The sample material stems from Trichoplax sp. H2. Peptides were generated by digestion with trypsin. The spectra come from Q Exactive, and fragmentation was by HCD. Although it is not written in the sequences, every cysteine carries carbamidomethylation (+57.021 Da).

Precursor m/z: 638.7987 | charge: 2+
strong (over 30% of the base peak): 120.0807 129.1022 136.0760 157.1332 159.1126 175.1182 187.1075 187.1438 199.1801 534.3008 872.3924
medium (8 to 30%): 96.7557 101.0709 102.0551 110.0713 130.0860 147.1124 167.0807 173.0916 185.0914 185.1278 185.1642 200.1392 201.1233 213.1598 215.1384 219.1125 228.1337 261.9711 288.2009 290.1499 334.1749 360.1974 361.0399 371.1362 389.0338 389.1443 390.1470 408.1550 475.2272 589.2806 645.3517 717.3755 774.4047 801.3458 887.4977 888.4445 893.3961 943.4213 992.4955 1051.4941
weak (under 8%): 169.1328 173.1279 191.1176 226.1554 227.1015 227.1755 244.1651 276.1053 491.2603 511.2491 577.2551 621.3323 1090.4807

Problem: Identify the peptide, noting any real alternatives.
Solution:
* SVFAAYYDQGR, 0.99

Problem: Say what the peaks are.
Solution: 120.0807 is F immonium, 175.1182 is y1, 159.1126 is a2, 872.3924 is y7, 187.1075 is b2, 136.0760 is Y immonium, 360.1974 is y3, 801.3458 is y6, 101.0709 is Q immonium, 943.4213 is y8, 334.1749 is b3, 475.2272 is y4, 290.1499 is FAA internal, 1090.4807 is y9

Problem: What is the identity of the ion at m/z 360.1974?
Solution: m/z: 360.1974 | Ion: y3 | Description: the last 3 residues (QGR), charge 1+

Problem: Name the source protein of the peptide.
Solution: FAD dependent oxidoreductase domain-containing protein (TRIADDRAFT_51225, B3SEA5, Trichoplax adhaerens), residues 60 to 70; it is shared, with other genes numbering 3.